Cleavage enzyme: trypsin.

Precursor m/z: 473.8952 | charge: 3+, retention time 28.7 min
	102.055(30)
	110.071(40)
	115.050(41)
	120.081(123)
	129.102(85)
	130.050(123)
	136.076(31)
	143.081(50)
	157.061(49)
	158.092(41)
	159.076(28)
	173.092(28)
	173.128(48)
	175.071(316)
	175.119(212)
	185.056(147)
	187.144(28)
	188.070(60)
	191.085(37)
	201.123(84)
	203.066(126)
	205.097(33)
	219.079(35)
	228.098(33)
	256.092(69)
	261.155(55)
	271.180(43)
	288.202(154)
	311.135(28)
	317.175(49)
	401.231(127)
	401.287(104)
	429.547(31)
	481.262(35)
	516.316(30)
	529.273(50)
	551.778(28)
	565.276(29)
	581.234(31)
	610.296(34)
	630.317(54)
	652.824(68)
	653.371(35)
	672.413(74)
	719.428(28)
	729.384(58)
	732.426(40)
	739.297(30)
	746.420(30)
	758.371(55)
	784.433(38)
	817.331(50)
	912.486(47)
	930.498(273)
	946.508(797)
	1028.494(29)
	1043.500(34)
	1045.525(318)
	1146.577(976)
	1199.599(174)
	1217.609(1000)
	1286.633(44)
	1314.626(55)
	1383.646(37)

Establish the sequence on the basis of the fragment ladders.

For the precursor at m/z 473.8952 in charge state 3+, the neutral mass is 1418.664 Da.

For the y series, read from the C-terminus and start from water plus a proton (19.018):
y1 175.119: +156.101 = R
y2 288.202: +113.083 = L/I
y3 401.287: +113.085 = L/I
y4 516.316: +115.029 = D
y5 672.413: +156.097 = R
y7 930.498: +258.085 = tentatively E + E
y8 1045.525: +115.027 = D
y9 1146.577: +101.052 = T
y10 1217.609: +71.032 = A
From the final y ion to the whole peptide (MH+): 202.06 = perhaps A + M, or D + S (order unknown)

What the steps support is [gap 202.06]ATD[gap 258.085]RDLLR; they leave the rest open. Read L as L or I.

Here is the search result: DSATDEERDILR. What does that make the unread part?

The gap of 202.06 is DS, calculated 202.059.
The gap of 258.085 is EE, calculated 258.085.
Total: 1418.664 Da calculated, 1418.664 Da from the precursor.

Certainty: 99%
Labelled peaks:
* 102.06 = immonium E
* 158.09 = y(1)-NH3
* 159.08 = internal SA
* 173.09 = internal AT
* 175.07 = a(2)
* 175.12 = y(1)
* 185.06 = b(2)-H2O
* 203.07 = b(2)
* 256.09 = b(3)-H2O
* 288.20 = y(2)
* 401.23 = y(6) 2+
* 401.29 = y(3)
* 516.32 = y(4)
* 565.28 = y(9)-NH3 2+
* 652.82 = y(11) 2+
* 672.41 = y(5)
* 784.43 = y(6)-NH3
* 912.49 = y(7)-H2O
* 930.50 = y(7)
* 1028.49 = y(8)-NH3
* 1045.53 = y(8)
* 1146.58 = y(9)
* 1199.60 = y(10)-H2O
* 1217.61 = y(10)
* 1286.63 = y(11)-H2O